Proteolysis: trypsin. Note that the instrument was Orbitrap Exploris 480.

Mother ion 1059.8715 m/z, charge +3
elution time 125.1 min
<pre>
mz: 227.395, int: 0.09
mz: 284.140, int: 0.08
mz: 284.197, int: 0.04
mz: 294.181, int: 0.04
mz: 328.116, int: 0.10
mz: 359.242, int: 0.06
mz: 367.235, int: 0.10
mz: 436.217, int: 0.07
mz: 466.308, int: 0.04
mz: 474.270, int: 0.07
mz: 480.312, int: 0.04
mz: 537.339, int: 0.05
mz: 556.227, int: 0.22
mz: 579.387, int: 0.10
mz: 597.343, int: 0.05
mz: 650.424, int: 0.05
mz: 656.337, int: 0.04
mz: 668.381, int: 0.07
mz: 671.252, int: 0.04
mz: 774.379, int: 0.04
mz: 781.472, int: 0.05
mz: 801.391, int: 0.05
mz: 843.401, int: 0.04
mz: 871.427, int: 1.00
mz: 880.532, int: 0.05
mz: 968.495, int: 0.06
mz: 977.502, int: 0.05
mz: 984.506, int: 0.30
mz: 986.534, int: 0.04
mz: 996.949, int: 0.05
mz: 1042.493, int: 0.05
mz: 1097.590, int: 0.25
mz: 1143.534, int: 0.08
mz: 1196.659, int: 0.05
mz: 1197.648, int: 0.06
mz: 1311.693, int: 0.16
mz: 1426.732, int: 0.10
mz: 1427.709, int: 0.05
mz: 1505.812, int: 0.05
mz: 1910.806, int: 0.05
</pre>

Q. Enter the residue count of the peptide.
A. Peptide length = 30 residues.

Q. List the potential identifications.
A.
* LGIPVVAMVDTNTDPDDIDVIIPANDDAIR (0.99)

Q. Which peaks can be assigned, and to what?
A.
ion	m/z
y3	359.242
y4	474.270
y7	774.379
y8	871.427
y8++	436.217
y9	984.506
y10	1097.590
y11	1196.659
y12++	656.337
b3	284.197
b5	480.312
b6	579.387
b7	650.424
b8	781.472
b9	880.532
b13	1311.693
b14	1426.732
int DPD	328.116
int GIPV	367.235
int PDDID	556.227
int PVVAMV	597.343

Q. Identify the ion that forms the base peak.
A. At m/z 871.427: y8, corresponding to the last 8 residues (PANDDAIR), charge 1+.

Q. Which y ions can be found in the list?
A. y3, y4, y7, y8, y9, y10, y11 and y12.

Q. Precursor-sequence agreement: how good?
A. The theoretical m/z is 1059.8710, which gives an error of +0.5 ppm.

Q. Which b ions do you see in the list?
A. b3, b5, b6, b7, b8, b9, b13 and b14.